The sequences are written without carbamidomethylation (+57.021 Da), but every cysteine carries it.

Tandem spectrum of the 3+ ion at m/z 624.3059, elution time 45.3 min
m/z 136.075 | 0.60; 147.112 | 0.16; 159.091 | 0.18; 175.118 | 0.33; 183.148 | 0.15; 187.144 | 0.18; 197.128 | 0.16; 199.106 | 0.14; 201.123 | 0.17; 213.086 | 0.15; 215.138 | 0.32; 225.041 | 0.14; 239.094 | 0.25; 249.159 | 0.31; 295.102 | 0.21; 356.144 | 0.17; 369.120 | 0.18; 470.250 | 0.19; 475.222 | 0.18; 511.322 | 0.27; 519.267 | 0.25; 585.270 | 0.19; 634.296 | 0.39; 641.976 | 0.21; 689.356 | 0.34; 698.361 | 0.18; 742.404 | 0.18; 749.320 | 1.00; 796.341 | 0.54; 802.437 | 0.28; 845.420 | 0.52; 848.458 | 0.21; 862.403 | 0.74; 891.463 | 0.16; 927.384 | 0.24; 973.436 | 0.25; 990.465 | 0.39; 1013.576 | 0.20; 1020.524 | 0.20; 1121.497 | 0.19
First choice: LYTATSLMQIDDNVMR 0.90
Calculated monoisotopic mass: 1869.8965 Da
Backbone bonds with an ion: 7 of 15
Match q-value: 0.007
Source protein: Monoacylglycerol lipase ABHD2 (ABHD2, A0A8C0PVZ4)
Location: 322-337
Taxon: Canis lupus
Precursor neutral mass: 1869.896 Da
Residues the ladder does not order: L1-L7, N13-M15
Matched peaks: [(749.320, "y6"), (862.403, "y7"), (136.075, "imm. Y"), (990.465, "y8"), (634.296, "y5"), (175.118, "y1"), (249.159, "a2"), (519.267, "y4"), (973.436, "y8-17"), (1121.497, "y9"), (201.123, "SL internal")]

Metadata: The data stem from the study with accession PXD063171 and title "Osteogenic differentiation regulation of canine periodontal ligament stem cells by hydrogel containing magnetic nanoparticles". Sample from Canis lupus lupus. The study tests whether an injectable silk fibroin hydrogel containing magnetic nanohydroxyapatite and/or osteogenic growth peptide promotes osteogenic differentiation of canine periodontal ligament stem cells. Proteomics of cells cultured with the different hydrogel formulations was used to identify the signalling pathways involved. Experimental condition: material: periodontal ligament stem cells. The protease used was trypsin. MS used: Q Exactive.